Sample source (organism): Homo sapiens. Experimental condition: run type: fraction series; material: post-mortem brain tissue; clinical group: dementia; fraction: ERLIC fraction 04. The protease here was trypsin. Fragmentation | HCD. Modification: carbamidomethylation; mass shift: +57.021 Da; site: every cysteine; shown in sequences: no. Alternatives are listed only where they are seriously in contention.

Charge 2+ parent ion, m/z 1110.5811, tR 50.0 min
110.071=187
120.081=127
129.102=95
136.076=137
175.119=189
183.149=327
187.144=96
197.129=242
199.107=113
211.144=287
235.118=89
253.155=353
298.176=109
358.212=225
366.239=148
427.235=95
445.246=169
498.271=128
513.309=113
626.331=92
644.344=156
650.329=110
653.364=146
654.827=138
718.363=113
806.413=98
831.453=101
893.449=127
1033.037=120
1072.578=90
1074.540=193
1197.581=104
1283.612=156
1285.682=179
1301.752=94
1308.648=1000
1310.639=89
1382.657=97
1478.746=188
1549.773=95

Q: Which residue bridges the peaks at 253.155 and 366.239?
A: The step is 113.084; leucine or isoleucine (L/I) has residue mass 113.084 and matches it.

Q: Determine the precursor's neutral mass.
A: 2219.148 Da [(m/z − 1.00728) × 2].

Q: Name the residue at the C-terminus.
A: The residue is arginine (R).

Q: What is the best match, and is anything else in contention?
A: [Acetyl]-IPIFSAAGLPHNEIAAQICR
Posterior probability: 0.99

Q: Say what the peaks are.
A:
* 110.071 = Imm-H
* 120.081 = Imm-F
* 175.119 = y1
* 183.149 = int(PI-CO)
* 211.144 = int(PI)
* 235.118 = int(PH)
* 253.155 = b2
* 358.212 = int(PIF)
* 366.239 = b3
* 445.246 = int(PIFS)
* 513.309 = b4
* 653.364 = b6-H2O
* 654.827 = y11++
* 718.363 = y6
* 831.453 = y7
* 1033.037 = y19++
* 1074.540 = y9
* 1308.648 = y11
* 1478.746 = y13
* 1549.773 = y14

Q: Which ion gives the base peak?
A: That peak, m/z 1308.648, is y11: the last 11 residues (PHNEIAAQICR), charge 1+.